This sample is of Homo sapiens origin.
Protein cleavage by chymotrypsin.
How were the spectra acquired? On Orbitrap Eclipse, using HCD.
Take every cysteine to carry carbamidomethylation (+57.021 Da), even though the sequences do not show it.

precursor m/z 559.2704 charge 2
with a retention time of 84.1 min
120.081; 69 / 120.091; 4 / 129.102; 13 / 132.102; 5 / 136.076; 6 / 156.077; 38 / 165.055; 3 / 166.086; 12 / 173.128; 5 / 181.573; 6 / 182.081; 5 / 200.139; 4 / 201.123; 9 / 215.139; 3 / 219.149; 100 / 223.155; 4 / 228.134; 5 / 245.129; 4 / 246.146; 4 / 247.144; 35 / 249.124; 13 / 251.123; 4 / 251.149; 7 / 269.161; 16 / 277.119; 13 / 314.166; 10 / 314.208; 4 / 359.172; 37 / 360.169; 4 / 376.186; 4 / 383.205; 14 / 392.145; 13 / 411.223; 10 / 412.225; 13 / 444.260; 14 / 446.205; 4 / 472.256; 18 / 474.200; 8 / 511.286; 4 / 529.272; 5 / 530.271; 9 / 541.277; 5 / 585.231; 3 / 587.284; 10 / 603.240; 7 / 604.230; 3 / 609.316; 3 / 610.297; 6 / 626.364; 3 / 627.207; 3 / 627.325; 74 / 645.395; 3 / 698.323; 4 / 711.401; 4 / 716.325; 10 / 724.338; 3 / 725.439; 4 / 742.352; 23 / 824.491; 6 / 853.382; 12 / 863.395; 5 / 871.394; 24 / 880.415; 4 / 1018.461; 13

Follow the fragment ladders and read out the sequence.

The uncharged mass of the precursor at m/z 559.2704 (2+) is 1116.526 Da.

We read the y series from the C-terminus, starting from water plus a proton (19.018):
y1 156.077: +137.059 = H
y2 269.161: +113.084 = L/I
y3 383.205: +114.044 = N
y4 530.271: +147.066 = F
y5 627.325: +97.054 = P
y6 742.352: +115.027 = D
y7 871.394: +129.042 = E
y8 1018.461: +147.067 = F
Step from the last y ion to MH+: 99.07 = V

Start at 1.007 (a proton) and follow the b series from the N-terminus:
b2 247.144: +246.137 = a gap, perhaps F + V
b3 376.186: +129.042 = E

The peptide matched here is VFEDPFNIH; its mass is calculated as 1116.524 Da. The masses do not tell L from I, so that choice is not read from the ladders.

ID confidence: 0.99
Fragment annotation:
| m/z | ion |
|---|---|
| 120.081 | imm F |
| 156.077 | y1 |
| 200.139 | int. NI-CO |
| 219.149 | a2 |
| 228.134 | int. NI |
| 245.129 | int. PF |
| 247.144 | b2 |
| 249.124 | int. FE-CO |
| 251.149 | y2-H2O |
| 269.161 | y2 |
| 277.119 | int. FE |
| 314.166 | y5++ |
| 359.172 | int. PFN |
| 376.186 | b3 |
| 383.205 | y3 |
| 392.145 | int. FED |
| 472.256 | int. PFNI |
| 474.200 | int. DPFN |
| 530.271 | y4 |
| 610.297 | y5-NH3 |
| 627.325 | y5 |
| 724.338 | y6-H2O |
| 742.352 | y6 |
| 853.382 | y7-H2O |
| 871.394 | y7 |
| 1018.461 | y8 |